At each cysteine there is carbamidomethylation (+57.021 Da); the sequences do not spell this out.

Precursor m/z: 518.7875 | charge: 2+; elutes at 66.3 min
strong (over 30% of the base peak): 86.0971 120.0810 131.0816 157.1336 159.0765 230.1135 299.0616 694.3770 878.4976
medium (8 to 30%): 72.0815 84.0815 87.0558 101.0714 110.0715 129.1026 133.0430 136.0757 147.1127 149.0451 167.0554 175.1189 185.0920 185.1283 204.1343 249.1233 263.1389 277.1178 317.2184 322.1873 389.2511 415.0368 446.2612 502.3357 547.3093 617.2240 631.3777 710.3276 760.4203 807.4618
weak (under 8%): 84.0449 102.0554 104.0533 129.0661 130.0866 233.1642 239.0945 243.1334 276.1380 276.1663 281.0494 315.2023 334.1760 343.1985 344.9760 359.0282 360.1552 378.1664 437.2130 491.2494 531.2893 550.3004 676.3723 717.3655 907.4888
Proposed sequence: SAALFTELGK (secure)
PTMs: none
Chemical formula: C47H77N11O15
Matched intensity: 64%
Backbone bonds with an ion: 8 of 9
Neutral mass: 1035.560 Da
Marked peaks: 147.1127: y1, 204.1343: y2, 317.2184: y3, 446.2612: y4, 547.3093: y5, 694.3770: y6, 807.4618: y7, 878.4976: y8, 159.0765: b2, 230.1135: b3, 343.1985: b4, 129.1026: y1-18, 130.0866: y1-17, 676.3723: y6-18, 131.0816: a2, 315.2023: a4, 157.1336: int(AL-28), 185.1283: int(AL), 243.1334: int(EL), 249.1233: int(FT), 360.1552: int(FTE-18), 378.1664: int(FTE), 491.2494: int(LFTE), 84.0449: immonium E-18, 84.0815: immonium K-17, 86.0971: immonium L/I, 102.0554: immonium E, 120.0810: immonium F

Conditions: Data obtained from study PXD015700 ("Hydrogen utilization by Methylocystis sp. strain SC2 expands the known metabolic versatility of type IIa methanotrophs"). Organism: Methylocystis hydrogenophila. Recorded for this sample: strain: SC2; material: cells. Protease used: trypsin. The peptides were measured on Q Exactive.